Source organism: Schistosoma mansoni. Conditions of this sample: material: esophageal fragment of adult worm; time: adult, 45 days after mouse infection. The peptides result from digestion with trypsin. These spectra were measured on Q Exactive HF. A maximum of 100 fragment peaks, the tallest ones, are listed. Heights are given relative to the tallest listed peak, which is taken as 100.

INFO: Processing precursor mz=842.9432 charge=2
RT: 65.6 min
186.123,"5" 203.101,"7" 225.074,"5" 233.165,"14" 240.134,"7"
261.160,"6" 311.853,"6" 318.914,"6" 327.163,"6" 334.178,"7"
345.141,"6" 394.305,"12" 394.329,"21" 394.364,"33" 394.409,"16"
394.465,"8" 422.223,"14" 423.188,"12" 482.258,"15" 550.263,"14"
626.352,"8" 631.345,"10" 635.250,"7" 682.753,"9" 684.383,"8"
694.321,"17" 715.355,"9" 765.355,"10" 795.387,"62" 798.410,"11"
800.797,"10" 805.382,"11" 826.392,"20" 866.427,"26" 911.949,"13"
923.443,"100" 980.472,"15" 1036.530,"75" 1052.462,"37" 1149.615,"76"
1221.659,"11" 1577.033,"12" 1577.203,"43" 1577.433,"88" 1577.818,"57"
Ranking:
  TTYGILIGAPFESSTK (confidence 0.99)
Theoretical neutral mass: 1683.8720 Da
Share of listed intensity explained: 40%
Cleavages seen: 8 of 15
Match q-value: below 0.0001
Neutral mass: 1683.872 Da
Stretches of unproven order: Y3-G4, P10-E12, S13-K16
Peak annotations:
y_4: 422.223
y_7: 795.387
y_8: 866.427
y_9: 923.443
y_10: 1036.530
y_11: 1149.615
b_2: 203.101
b_4: 423.188
b_6-18: 631.345
internal YGI: 334.178